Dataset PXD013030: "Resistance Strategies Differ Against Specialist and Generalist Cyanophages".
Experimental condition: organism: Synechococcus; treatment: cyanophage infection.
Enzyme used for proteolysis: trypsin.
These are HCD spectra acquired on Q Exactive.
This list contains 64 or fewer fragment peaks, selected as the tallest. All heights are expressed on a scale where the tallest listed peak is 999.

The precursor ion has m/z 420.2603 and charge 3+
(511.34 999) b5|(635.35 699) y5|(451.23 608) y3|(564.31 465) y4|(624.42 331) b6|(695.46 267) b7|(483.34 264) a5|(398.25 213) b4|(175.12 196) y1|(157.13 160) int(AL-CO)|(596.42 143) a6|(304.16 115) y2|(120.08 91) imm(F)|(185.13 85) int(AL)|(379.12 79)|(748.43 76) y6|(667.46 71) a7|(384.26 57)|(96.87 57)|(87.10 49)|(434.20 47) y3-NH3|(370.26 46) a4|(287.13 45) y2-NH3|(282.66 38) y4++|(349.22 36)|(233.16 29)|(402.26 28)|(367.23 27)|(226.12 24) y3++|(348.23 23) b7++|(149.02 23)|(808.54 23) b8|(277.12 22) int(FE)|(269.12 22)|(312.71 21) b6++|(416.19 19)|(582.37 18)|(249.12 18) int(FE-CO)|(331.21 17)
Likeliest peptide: RLGALIALFER [99%]
Modifications: none | Formula: C58H99N17O14 | Theoretical neutral mass: 1257.7557 Da | Share of listed intensity explained: 92% | Cleavages seen: 7 of 10 | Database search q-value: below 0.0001 | Order taken from the database: R1-A4